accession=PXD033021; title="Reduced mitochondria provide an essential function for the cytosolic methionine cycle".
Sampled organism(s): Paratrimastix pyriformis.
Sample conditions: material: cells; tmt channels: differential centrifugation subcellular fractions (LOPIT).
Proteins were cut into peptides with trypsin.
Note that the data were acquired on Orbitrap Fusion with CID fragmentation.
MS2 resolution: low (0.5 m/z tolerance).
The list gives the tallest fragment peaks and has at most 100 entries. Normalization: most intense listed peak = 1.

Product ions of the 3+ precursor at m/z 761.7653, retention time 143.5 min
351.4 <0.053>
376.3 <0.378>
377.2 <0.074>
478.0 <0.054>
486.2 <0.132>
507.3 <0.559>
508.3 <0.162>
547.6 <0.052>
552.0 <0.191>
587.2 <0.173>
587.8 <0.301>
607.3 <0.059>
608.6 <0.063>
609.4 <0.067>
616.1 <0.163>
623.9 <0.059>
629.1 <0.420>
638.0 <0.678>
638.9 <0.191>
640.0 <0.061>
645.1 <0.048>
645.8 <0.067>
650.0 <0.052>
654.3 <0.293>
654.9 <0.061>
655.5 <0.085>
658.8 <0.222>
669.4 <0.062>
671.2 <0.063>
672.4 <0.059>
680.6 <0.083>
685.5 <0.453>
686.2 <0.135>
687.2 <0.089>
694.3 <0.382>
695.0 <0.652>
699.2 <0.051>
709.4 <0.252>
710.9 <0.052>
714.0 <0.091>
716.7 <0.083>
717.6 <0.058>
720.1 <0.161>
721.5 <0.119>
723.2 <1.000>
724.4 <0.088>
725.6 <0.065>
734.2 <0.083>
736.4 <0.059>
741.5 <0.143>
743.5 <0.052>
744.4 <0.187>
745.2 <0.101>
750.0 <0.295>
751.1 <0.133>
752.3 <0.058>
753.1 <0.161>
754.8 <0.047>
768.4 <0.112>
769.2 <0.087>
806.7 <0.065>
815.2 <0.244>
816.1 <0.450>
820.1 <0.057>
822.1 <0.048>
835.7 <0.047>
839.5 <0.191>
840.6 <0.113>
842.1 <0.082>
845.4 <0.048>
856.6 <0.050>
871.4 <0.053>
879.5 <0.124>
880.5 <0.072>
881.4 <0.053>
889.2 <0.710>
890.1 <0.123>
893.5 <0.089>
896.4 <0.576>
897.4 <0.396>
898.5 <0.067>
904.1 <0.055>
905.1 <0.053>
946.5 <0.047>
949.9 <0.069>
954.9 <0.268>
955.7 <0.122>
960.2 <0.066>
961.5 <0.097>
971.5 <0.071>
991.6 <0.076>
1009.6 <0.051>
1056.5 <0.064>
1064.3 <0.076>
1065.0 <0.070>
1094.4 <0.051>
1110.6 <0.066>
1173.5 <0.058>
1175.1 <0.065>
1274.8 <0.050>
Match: (tmt)-RPVFLEMATLGANFMK(tmt)
Match probability: 99%
Modifications: a TMT 6/10/11-plex tag on the N-terminus and a TMT 6/10/11-plex tag on K16; Precursor error: +2.4 ppm; Intensity explained: 51%; Cleavages seen: 11 of 15; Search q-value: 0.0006; From protein: N-acylglucosamine 2-epimerase (PAPYR_3440, A0ABQ8UMJ9); Protein's organism: Paratrimastix pyriformis; Observed mass: 2282.274 Da; Order not fixed by the main ion series: R1-L5
Interpreted peaks: 376.3 = y1, 377.2 = y1 isotope, 486.2 = b6 2+, 507.3 = y2, 508.3 = y2 isotope, 552.0 = b7 2+, 587.2 = b8 2+, 629.1 = b9-H2O 2+, 638.0 = b9 2+, 654.3 = y3, 685.5 = b10-H2O 2+, 694.3 = b10 2+, 714.0 = b11-H2O 2+, 721.5 = y11 2+, 723.2 = b11 2+, 768.4 = y4, 839.5 = y5, 840.6 = y5 isotope, 889.2 = b14 2+, 896.4 = y6, 897.4 = y6 isotope, 954.9 = b15 2+, 971.5 = b6, 1009.6 = y7, 1110.6 = y8, 1173.5 = b8, 1274.8 = b9